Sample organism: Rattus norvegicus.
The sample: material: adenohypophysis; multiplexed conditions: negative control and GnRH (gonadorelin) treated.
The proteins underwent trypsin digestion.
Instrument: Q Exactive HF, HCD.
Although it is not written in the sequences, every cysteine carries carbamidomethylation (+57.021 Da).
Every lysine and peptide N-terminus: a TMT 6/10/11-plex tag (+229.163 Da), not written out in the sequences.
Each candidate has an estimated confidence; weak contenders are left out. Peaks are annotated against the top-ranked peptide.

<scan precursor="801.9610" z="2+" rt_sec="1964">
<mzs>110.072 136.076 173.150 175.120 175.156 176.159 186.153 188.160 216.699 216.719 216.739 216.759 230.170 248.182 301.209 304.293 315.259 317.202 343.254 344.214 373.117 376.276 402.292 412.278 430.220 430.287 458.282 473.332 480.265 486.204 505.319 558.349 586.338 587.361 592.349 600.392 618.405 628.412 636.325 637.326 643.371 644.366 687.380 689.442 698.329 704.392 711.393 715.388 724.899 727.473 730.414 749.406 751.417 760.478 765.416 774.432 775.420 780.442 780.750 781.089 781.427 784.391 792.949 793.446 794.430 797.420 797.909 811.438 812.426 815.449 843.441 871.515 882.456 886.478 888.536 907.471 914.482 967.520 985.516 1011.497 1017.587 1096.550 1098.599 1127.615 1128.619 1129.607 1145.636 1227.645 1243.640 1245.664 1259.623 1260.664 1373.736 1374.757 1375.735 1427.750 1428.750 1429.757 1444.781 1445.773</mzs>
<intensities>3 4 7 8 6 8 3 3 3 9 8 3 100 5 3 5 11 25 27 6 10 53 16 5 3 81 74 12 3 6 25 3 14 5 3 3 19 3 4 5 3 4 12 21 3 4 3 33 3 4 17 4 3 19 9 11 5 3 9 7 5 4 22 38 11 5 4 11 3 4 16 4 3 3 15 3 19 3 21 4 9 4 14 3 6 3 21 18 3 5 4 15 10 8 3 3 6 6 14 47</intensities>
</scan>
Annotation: cleaved tag = 230.170 | a1 = 315.259 | b1 = 343.254 | y1 = 376.276 | a2 = 430.287 | b2 = 458.282 | y2 = 505.319 | a3 = 558.349 | b3 = 586.338 | y3-18 = 600.392 | y3 = 618.405 | y4 = 689.442 | b4 = 715.388 | y5 = 760.478 | p-18^2 = 792.949 | p-17^2 = 793.446 | a5 = 815.449 | b5 = 843.441 | y6-17 = 871.515 | a6 = 886.478 | y6 = 888.536 | b6 = 914.482 | b7 = 985.516 | y7 = 1017.587 | b8 = 1098.599 | y8-17 = 1128.619 | y8 = 1145.636 | b9 = 1227.645 | y9-17 = 1243.640 | y9 = 1260.664
Putative peptide: LDQEQAALEK
Certainty: high
Formula: C64[13C]8H121N15[15N]2O23
Intensity explained: 61%
Bond coverage: 9 of 9
Neutral mass: 1601.907 Da
Order taken from the database: none